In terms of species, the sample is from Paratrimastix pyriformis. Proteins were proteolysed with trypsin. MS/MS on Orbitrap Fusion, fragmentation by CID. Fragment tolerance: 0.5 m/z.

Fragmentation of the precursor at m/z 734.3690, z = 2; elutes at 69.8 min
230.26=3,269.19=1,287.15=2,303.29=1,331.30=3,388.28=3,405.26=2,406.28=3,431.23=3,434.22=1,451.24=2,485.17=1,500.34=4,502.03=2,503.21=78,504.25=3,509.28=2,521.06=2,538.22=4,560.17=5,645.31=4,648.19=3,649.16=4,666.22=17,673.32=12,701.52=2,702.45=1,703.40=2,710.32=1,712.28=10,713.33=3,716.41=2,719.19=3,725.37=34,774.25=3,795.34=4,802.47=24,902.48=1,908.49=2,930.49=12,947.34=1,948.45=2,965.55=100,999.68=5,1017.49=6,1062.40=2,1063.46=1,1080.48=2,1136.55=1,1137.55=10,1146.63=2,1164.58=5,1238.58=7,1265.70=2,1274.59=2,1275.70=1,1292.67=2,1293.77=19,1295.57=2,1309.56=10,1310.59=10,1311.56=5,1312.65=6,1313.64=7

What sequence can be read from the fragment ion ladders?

The precursor m/z of 734.3690 at charge 2+ translates to a neutral mass of 1466.723 Da.

We read the y series from the C-terminus, starting from water plus a proton (19.018):
y(n) 451.24: +432.22 = an unresolved gap
y(n) 538.22: +86.98 = S
y(n) 666.22: +128.00 = Q
y(n) 795.34: +129.12 = E
y(n) 908.49: +113.15 = L/I
y(n) 965.55: +57.06 = G
y(n) 1080.48: +114.93 = D
y(n) 1137.55: +57.07 = G
Step from the last y ion to MH+: 330.18 = T with the terminal +229.16

b series, read from the N-terminus, starting from a proton (1.007):
b1 331.30: +330.29 = T with the terminal +229.16
b2 388.28: +56.98 = G
b3 503.21: +114.93 = D
b5 673.32: +170.11 = a gap, perhaps A + V, or G + L/I
b6 802.47: +129.15 = E
b7 930.49: +128.02 = Q
b8 1017.49: +87.00 = S
b9 1164.58: +147.09 = F
b10 1293.77: +129.19 = E
Spacing between the final b ion and MH+ minus water: 155.95 = R

Peptide: [+229.1629]-TGDGIEQSFER | calculated mass: 1466.720 Da. The masses do not tell L from I, so that choice is not read from the ladders.

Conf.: secure
Peak annotations: y3 451.24, y4 538.22, y5 666.22, y6 795.34, y7 908.49, y8 965.55, y9 1080.48, y10 1137.55, b1 331.30, b2 388.28, b3 503.21, b5 673.32, b6 802.47, b7 930.49, b8 1017.49, b9 1164.58, b10 1293.77, y2-NH3 287.15, y9-H2O 1062.40, b9-H2O 1146.63, a5 645.31, precursor-H2O²⁺ 725.37, b3 13C 504.25